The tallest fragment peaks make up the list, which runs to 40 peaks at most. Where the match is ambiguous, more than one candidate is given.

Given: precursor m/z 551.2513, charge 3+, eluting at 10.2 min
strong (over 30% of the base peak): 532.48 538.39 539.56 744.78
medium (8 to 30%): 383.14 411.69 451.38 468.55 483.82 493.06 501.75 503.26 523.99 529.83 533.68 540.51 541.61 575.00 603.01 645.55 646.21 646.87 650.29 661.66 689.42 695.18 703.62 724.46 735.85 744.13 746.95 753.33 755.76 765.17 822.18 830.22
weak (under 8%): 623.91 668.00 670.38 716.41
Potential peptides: {"KALNEC[+57.0215]NGDM[+15.9949]DAAVK": "99%"}
Chemical formula: C65H110N20O26S2; Calculated mass: 1650.7342 Da; Mass error: -1.3 ppm; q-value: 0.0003; Species: Akkermansia muciniphila
Matched peaks:
383.14: y_7^2+
411.69: y_8^2+
468.55: y_9^2+
501.75: b_9^2+
503.26: y_5
623.91: b_11-H2O^2+
650.29: y_6
668.00: b_12^2+
670.38: y_12^2+
703.62: b_13^2+
716.41: b_6
744.78: b_14-H2O^2+ or b_14-NH3^2+
753.33: b_14^2+ or y_14-H2O^2+
765.17: y_7
822.18: y_8
830.22: b_7

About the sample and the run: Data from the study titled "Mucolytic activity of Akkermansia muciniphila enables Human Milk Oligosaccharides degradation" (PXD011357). The sample is from Akkermansia muciniphila ATCC BAA-835. The sample: strain: Muc T (ATCC BAA-835); material: cells; genotype: wild type; medium: basal medium with 0.5% purified mucin; time: 15 h. For digestion, trypsin was used. Spectra were acquired by CID fragmentation; the instrument was LTQ Orbitrap. MS2 resolution: low (0.5 m/z tolerance).